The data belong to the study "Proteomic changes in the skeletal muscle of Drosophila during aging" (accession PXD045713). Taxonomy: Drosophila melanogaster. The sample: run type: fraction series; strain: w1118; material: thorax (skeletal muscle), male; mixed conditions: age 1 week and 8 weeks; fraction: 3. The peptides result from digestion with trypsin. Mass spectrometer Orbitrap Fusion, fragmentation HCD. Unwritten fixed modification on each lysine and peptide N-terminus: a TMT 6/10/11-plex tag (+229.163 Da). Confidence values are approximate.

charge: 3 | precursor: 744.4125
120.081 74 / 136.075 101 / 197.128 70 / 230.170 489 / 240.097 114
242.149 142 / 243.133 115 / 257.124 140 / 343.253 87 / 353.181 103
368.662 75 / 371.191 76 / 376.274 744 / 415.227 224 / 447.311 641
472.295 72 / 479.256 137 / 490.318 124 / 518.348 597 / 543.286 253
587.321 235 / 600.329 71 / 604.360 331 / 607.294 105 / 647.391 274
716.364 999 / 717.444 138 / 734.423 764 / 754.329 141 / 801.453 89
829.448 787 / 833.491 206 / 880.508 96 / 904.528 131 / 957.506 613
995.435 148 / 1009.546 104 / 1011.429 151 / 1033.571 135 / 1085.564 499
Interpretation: LEDELQQIEAVSEAAK
Chance of being right: 0.99
Modified residues: only the fixed ones
Bonds covered: 15 of 15
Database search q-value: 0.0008
Peak annotations: 230.170 is cleaved tag, 242.149 is int(LQ), 243.133 is int(EL), 257.124 is int(QQ), 343.253 is b1, 353.181 is int(ELQ-H2O), 371.191 is int(ELQ), 376.274 is y1, 447.311 is y2, 472.295 is b2, 518.348 is y3, 587.321 is b3, 647.391 is y4, 716.364 is b4, 734.423 is y5, 801.453 is a5, 829.448 is b5, 833.491 is y6, 904.528 is y7, 957.506 is b6, 1033.571 is y8, 1085.564 is b7